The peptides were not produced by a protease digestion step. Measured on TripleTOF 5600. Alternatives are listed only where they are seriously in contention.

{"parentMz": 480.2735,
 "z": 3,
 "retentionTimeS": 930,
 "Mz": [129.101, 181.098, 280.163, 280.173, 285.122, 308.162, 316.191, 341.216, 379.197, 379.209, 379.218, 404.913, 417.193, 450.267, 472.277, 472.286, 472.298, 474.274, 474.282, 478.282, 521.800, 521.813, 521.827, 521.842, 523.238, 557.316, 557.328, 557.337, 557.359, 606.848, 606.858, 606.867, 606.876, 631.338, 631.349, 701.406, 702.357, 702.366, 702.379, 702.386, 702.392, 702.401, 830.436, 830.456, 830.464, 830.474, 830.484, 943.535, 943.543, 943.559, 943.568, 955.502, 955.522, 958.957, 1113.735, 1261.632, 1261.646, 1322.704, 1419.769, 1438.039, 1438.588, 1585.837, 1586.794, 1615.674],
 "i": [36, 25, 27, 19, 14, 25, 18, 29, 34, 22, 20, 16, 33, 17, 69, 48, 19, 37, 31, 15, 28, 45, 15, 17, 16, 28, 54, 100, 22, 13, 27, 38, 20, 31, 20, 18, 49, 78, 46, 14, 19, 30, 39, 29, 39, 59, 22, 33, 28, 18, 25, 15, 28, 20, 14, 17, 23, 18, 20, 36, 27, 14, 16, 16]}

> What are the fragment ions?
y5: 631.338
y6: 702.366
y7: 830.464
y8: 943.543
y8++: 472.277
y9++: 521.813
y10++: 557.328
y11++: 606.867
y11+++: 404.913
b3-H2O: 308.162
b4-H2O: 379.197
parent-H2O+++: 474.274

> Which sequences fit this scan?
EPVAVLKANRVWG
Certainty: 0.99